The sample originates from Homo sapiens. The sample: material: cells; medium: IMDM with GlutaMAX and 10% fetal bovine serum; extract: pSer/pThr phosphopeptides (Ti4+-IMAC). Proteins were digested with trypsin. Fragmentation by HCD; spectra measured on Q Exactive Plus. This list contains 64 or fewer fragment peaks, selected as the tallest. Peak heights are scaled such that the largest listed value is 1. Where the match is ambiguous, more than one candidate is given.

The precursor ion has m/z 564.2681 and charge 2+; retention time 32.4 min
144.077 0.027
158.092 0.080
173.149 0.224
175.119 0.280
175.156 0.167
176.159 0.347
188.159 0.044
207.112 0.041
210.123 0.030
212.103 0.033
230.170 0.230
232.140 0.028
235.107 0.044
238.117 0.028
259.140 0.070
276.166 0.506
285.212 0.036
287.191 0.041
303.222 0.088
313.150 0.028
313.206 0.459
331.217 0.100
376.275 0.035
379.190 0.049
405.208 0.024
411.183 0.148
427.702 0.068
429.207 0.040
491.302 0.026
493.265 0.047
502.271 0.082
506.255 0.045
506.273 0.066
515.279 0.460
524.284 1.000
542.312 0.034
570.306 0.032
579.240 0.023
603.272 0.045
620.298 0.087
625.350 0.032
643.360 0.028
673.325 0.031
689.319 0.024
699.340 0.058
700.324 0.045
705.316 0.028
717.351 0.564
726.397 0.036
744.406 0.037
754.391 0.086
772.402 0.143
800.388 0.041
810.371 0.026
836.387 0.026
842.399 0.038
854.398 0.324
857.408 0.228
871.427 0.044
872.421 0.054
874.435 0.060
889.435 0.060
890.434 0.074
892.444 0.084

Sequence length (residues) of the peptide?
The peptide is 7 residues long.

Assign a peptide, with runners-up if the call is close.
{"[TMT6plex]-T[Phospho]PNTETR": 0.99}

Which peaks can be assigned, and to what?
[(717.35, "y6"), (276.17, "y2"), (515.28, "precursor-H3PO4 2+"), (175.12, "y1"), (230.17, "cleaved tag"), (411.18, "b1"), (620.30, "y5"), (754.39, "b5-H3PO4"), (158.09, "y1-NH3"), (259.14, "y2-NH3"), (699.34, "y6-H2O"), (603.27, "y5-NH3"), (700.32, "y6-NH3"), (506.26, "y4"), (625.35, "b4-H3PO4"), (705.32, "b4-H2O"), (313.15, "internal PNT"), (405.21, "y3")]